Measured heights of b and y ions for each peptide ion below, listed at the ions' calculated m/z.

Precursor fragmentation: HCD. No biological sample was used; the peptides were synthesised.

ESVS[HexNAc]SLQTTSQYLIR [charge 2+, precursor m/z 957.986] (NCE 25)
175.119:3899 (y1),
217.082:800 (b2),
288.203:2700 (y2),
316.150:1200 (b3),
401.287:2600 (y3),
555.301:500 (y9++),
564.350:3000 (y4),
611.843:300 (y10++),
655.359:100 (y11++),
692.409:1600 (y5),
779.441:4499 (y6),
880.489:5400 (y7),
981.536:9398 (y8),
1109.595:9999 (y9),
1222.679:3000 (y10),
1309.711:2800 (y11)

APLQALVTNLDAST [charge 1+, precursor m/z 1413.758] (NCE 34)
169.097:900 (b2),
282.181:1200 (b3),
410.240:9999 (b4),
481.277:5000 (b5),
594.361:5000 (b6),
693.429:1999 (b7),
794.477:400 (b8),
908.520:400 (b9),
1021.604:400 (b10),
1136.631:300 (b11)

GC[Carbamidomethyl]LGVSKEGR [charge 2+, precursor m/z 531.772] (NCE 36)
175.119:900 (y1),
218.059:5698 (b2),
232.140:1899 (y2),
288.659:300 (y5++),
331.143:900 (b3),
338.193:400 (y6++),
361.183:800 (y3),
366.704:1800 (y7++),
388.165:1000 (b4),
423.246:1800 (y8++),
489.278:1200 (y4),
503.261:400 (y9++),
576.310:6401 (y5),
675.378:1899 (y6),
732.400:9999 (y7),
845.484:5097 (y8)

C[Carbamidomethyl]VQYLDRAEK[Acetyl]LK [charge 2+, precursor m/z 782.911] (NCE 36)
147.113:5000 (y1),
260.106:8398 (b2),
260.197:3200 (y2),
388.165:5698 (b3),
430.302:1800 (y3),
551.228:800 (b4),
630.382:700 (y5),
653.362:1300 (y10++),
702.896:500 (y11++),
786.483:3899 (y6),
901.510:3501 (y7),
935.440:1500 (b7),
1006.477:500 (b8),
1014.594:5297 (y8),
1135.520:6401 (b9),
1177.658:9398 (y9),
1305.716:9999 (y10),
1418.710:1600 (b11)

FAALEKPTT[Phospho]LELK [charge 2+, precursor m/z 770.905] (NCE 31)
147.113:3999 (y1),
219.113:5600 (b2),
260.197:5698 (y2),
290.150:9999 (b3),
389.239:1000 (y3),
403.234:1899 (b4),
502.324:1600 (y4),
505.270:800 (y8++),
532.277:1800 (b5),
626.333:800 (y10++),
660.372:800 (b6),
661.852:1300 (y11++),
697.371:800 (y12++),
858.472:400 (b8),
881.438:3200 (y7),
1009.533:1100 (y8),
1138.576:500 (y9),
1251.660:600 (y10),
1281.613:600 (b11),
1394.697:300 (b12)

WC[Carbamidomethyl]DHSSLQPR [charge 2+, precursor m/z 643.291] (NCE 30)
175.119:3000 (y1),
272.172:3798 (y2),
347.117:2199 (b2),
400.230:1100 (y3),
412.722:2600 (y7++),
470.236:3200 (y8++),
513.314:1000 (y4),
550.251:7997 (y9++),
599.203:900 (b4),
600.346:4599 (y5),
687.378:8398 (y6),
824.437:5898 (y7),
939.464:9999 (y8),
1014.410:1800 (b8),
1099.495:1999 (y9)

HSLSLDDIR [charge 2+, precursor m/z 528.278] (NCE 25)
175.119:1400 (y1),
225.098:9999 (b2),
288.203:7797 (y2),
338.182:1600 (b3),
403.230:1700 (y3),
425.214:500 (b4),
518.257:1000 (y4),
538.298:400 (b5),
631.341:1100 (y5),
653.325:1000 (b6),
718.373:4399 (y6),
768.352:4099 (b7),
831.457:8798 (y7),
881.436:400 (b8),
918.489:9301 (y8)

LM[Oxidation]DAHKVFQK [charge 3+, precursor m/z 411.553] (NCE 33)
147.113:9999 (y1),
261.127:1300 (b2),
261.158:200 (y4++),
275.171:3300 (y2),
325.205:400 (y5++),
356.676:400 (b6++),
376.154:1600 (b3),
393.735:5600 (y6++),
406.210:600 (b7++),
422.240:7299 (y3),
429.253:4399 (y7++),
447.191:300 (b4),
486.767:4399 (y8++),
521.308:7797 (y4),
560.284:4199 (y9++),
584.250:600 (b5),
649.403:6298 (y5),
786.462:2900 (y6),
811.413:200 (b7),
857.499:800 (y7),
972.526:500 (y8)

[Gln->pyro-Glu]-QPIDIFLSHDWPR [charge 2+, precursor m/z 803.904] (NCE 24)
175.119:700 (y1),
209.092:300 (b2),
272.172:4499 (y2),
437.203:9101 (b4),
455.730:200 (y7++),
458.251:7402 (y3),
529.264:1600 (y8++),
550.287:7797 (b5),
573.278:1899 (y4),
585.806:6899 (y9++),
643.320:2800 (y10++),
697.356:4799 (b6),
699.862:1200 (y11++),
710.337:3701 (y5),
797.369:9999 (y6),
810.440:1300 (b7),
897.472:500 (b8),
910.453:5698 (y7),
1034.531:800 (b9),
1057.521:7597 (y8),
1149.557:4199 (b10),
1170.605:1000 (y9),
1285.632:300 (y10),
1335.637:1999 (b11),
1432.690:200 (b12)

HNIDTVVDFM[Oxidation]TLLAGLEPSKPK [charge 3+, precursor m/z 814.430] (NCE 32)
147.113:2300 (y1),
244.166:4099 (y2),
252.109:2600 (b2),
365.193:700 (b3),
372.261:800 (y3),
390.206:1100 (b7++),
447.719:1000 (b8++),
463.769:600 (y9++),
480.220:1100 (b4),
521.254:1899 (b9++),
556.345:8598 (y5),
581.268:1500 (b5),
594.771:2099 (b10++),
645.295:2400 (b11++),
680.336:4899 (b6),
685.388:1600 (y6),
779.405:5400 (b7),
798.472:1300 (y7),
855.493:7499 (y8),
894.432:7900 (b8),
926.531:9999 (y9),
1039.615:6801 (y10),
1041.500:3899 (b9),
1152.699:1500 (y11),
1188.535:1000 (b10),
1253.746:1800 (y12),
1289.583:1500 (b11),
1402.667:600 (b12)

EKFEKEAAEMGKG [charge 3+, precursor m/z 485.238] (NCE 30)
131.081:769 (y3++),
204.134:2693 (y2),
258.145:1346 (b2),
261.123:384 (y5++),
261.156:5000 (y3),
392.196:6537 (y4),
405.213:1538 (b3),
431.719:384 (b7++),
460.729:3845 (y9++),
467.237:769 (b8++),
521.239:4807 (y5),
525.250:1538 (y10++),
534.256:1538 (b4),
592.276:4807 (y6),
598.784:9999 (y11++),
662.351:577 (b5),
662.832:769 (y12++),
663.313:4807 (y7),
792.356:2307 (y8),
920.451:961 (y9),
1062.510:384 (b9)

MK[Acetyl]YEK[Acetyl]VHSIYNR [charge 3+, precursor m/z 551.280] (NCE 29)
175.119:300 (y1),
289.162:200 (y2),
302.153:1800 (b2),
395.204:700 (y6++),
444.738:100 (y7++),
452.225:600 (y3),
465.217:200 (b3),
529.791:1300 (y8++),
565.309:500 (y4),
594.312:1500 (y9++),
652.341:1800 (y5),
675.844:9999 (y10++),
760.896:3100 (y11++),
789.400:2199 (y6),
888.469:800 (y7),
1058.574:300 (y8)

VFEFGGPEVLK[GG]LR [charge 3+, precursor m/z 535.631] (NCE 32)
175.119:1400 (y1),
247.144:3100 (b2),
265.674:100 (y3++),
288.203:2600 (y2),
322.216:1000 (y4++),
371.750:300 (y5++),
376.187:1000 (b3),
484.798:3798 (y7++),
513.309:1300 (y8++),
523.255:100 (b4),
530.341:7001 (y3),
541.819:900 (y9++),
580.277:200 (b5),
615.354:1700 (y10++),
637.298:1100 (b6),
643.425:9999 (y4),
679.875:200 (y11++),
734.351:100 (b7),
742.493:4899 (y5),
753.409:400 (y12++),
863.393:1000 (b8),
871.536:1800 (y6),
962.462:200 (b9),
968.589:2900 (y7),
1025.610:1500 (y8),
1082.632:2900 (y9),
1229.700:700 (y10)